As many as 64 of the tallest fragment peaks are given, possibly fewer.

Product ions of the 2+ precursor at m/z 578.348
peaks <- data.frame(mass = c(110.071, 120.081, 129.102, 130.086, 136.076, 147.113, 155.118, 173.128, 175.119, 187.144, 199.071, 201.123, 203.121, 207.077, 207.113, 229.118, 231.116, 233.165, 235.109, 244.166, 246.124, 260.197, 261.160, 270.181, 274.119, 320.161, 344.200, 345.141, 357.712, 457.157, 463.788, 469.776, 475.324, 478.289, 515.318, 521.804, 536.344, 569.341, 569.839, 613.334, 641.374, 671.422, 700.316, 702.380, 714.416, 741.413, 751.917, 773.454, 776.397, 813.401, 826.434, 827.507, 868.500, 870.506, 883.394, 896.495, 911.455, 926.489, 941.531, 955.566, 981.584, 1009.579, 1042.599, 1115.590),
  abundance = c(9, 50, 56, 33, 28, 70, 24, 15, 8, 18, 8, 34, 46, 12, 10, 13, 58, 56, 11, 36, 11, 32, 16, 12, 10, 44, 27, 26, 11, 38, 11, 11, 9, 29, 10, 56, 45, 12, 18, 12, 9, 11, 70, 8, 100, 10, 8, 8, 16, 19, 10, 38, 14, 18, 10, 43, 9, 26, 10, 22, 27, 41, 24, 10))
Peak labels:
147.113	y1
260.197	y2
515.318	y5
671.422	y6
827.507	y8
955.566	y9
478.289	y9^2
1042.599	y10
521.804	y10^2
201.123	b2
641.374	b6
896.495	b9
1009.579	b10
129.102	y1-H2O
130.086	y1-NH3
469.776	y9-NH3^2
173.128	a2
868.500	a9
981.584	a10
569.341	p-H2O^2
569.839	p-NH3^2
Sequences that fit:
- LSQGVRPSALK (firm, 99%)
Chemical formula: C50H90N16O15
Calculated mass: 1154.6772 Da
Share of listed intensity explained: 38%
Backbone bonds with an ion: 7 of 10
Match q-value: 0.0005
Measured neutral mass: 1154.681 Da
Termini: one end was not made by the enzyme

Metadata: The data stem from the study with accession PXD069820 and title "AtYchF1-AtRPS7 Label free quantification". The sample under study is from Arabidopsis thaliana. Sample conditions: material: whole seedlings; time: 11 days old. The proteins were cleaved with trypsin. How were the spectra acquired? On Orbitrap Fusion Lumos, using HCD.